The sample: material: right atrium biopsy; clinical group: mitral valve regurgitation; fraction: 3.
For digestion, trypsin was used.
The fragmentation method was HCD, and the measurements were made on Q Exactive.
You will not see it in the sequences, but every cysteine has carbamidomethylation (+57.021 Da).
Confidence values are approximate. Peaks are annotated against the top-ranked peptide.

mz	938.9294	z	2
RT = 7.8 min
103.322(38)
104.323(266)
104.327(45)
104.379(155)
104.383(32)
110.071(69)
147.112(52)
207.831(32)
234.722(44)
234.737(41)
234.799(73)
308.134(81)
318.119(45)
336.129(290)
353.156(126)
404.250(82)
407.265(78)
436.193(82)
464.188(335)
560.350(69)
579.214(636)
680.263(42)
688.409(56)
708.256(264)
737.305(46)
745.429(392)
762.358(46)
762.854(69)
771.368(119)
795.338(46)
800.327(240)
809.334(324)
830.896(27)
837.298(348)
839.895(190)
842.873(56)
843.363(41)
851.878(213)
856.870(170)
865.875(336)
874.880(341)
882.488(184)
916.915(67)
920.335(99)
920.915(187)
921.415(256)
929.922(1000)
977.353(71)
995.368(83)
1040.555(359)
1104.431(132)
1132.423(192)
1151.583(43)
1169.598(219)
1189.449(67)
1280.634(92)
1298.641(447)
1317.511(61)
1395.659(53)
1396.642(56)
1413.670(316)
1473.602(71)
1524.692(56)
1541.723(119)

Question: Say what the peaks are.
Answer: 147.112: y1 | 404.250: y4 | 560.350: y5 | 688.409: y6 | 745.429: y7 | 882.488: y8 | 1040.555: y10 | 1169.598: y11 | 1298.641: y12 | 1413.670: y13 | 1541.723: y14 | 771.368: y14^2 | 839.895: y15^2 | 336.129: b3 | 464.188: b4 | 579.214: b5 | 708.256: b6 | 837.298: b7 | 995.368: b9 | 1132.423: b10 | 1189.449: b11 | 1317.511: b12 | 1473.602: b13 | 737.305: b13^2 | 809.334: b15^2 | 865.875: b16^2 | 1151.583: y11-H2O | 1280.634: y12-H2O | 1395.659: y13-H2O | 1396.642: y13-NH3 | 1524.692: y14-NH3 | 762.358: y14-H2O^2 | 762.854: y14-NH3^2 | 830.896: y15-H2O^2 | 318.119: b3-H2O | 920.335: b8-H2O | 977.353: b9-H2O | 800.327: b15-H2O^2 | 856.870: b16-H2O^2 | 308.134: a3 | 436.193: a4 | 680.263: a6 | 1104.431: a10 | 929.922: parent-H2O^2 | 353.156: int SHQ | 110.071: immonium H

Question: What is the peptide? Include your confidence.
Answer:
1) [Gln->pyro-Glu]-QSHQDEETGHGQRGSIK: almost certain

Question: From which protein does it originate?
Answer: Sarcoplasmic reticulum histidine-rich calcium-binding protein (HRC, P23327), residues 443 to 459.

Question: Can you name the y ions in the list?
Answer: y1, y4, y5, y6, y7, y8, y10, y11, y12, y13, y14 and y15.